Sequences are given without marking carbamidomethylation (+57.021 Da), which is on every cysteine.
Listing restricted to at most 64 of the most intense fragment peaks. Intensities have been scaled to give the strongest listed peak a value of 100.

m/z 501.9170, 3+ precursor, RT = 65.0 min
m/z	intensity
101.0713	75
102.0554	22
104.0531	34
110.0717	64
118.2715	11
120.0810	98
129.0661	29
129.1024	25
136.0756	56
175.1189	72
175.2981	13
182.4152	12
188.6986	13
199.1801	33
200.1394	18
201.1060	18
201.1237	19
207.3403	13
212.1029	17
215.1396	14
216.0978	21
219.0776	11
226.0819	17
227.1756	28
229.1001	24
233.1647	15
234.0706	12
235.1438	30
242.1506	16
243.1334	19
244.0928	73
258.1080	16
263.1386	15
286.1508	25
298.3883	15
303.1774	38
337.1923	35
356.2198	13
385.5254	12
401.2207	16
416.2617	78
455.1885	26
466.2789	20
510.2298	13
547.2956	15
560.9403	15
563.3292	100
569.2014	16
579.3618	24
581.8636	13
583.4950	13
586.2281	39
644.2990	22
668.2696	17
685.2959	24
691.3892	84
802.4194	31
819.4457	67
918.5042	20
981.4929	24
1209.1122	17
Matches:
1. NENPMVQQFIQR (99%)
Theoretical neutral mass: 1502.7300 Da; Precursor mass error: -0.5 ppm; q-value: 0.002; Observed mass: 1502.729 Da; Termini: one end was not made by the enzyme
Ions assigned: 563.3292 = y4, 120.0810 = imm(F), 691.3892 = y5, 416.2617 = y3, 101.0713 = imm(Q), 244.0928 = b2, 175.1189 = y1, 819.4457 = y6, 586.2281 = b5, 303.1774 = y2, 104.0531 = imm(M), 802.4194 = y6-NH3, 455.1885 = b4, 286.1508 = y2-NH3, 229.1001 = int. PM, 685.2959 = b6, 102.0554 = imm(E), 216.0978 = a2, 201.1060 = int. PM-CO, 226.0819 = b2-H2O, 668.2696 = b6-NH3, 212.1029 = int. NP, 242.1506 = int. IQ, 569.2014 = b5-NH3

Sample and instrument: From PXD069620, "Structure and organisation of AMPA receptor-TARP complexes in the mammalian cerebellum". Organism: Sus scrofa domesticus. Experimental condition: material: cerebellar synaptosome AMPA receptor complexes; treatment: GluA4 nanobody (Nb74) pull-down. Peptides were produced with trypsin as the protease. MS/MS on Q Exactive Plus, fragmentation by HCD.